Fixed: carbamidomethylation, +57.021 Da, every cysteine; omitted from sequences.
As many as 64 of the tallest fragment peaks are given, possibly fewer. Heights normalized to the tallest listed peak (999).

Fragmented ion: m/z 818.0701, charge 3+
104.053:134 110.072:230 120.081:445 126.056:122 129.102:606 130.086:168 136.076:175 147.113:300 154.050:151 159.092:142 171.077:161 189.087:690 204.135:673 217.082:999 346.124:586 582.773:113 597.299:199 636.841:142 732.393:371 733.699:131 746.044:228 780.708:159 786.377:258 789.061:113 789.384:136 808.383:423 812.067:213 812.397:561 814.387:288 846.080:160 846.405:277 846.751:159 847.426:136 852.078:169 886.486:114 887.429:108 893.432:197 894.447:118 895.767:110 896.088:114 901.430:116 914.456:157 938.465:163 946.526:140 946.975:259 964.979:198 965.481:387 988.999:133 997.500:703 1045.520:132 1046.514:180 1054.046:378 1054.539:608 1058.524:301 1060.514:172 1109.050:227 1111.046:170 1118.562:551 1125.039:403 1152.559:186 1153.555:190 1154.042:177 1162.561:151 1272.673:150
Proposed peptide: SEELTAERITEFCHRFLEGK (99%)
PTMs: only the fixed ones
Calculated mass: 2451.1853 Da
Precursor mass error: +1.3 ppm
Source protein: Protein disulfide-isomerase (P4HB, P07237)
Location: 331-350
Species: Homo sapiens
Measured neutral mass: 2451.188 Da
Order not shown by the fragments: A6-E11, H14-L17
Ions assigned: y1 (147.113) | y2 (204.135) | y7 (886.486) | y8 (1046.514) | y9++ (597.299) | y15++ (946.975) | y16++ (997.500) | y17++ (1054.046) | y18++ (1118.562) | y18+++ (746.044) | y19+++ (789.061) | b2 (217.082) | b3 (346.124) | b17++ (1060.514) | b18++ (1125.039) | b19++ (1153.555) | y1-H2O (129.102) | y1-NH3 (130.086) | y15-NH3++ (938.465) | y17-NH3++ (1045.520) | a2 (189.087) | precursor-H2O+++ (812.067) | precursor-NH3+++ (812.397) | imm(H) (110.072) | imm(F) (120.081) | y17++ isotope (1054.539)

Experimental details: The sample was taken from Homo sapiens. Sample conditions: method: Q Exactive, LC-MS/MS. Fragmentation mode: HCD.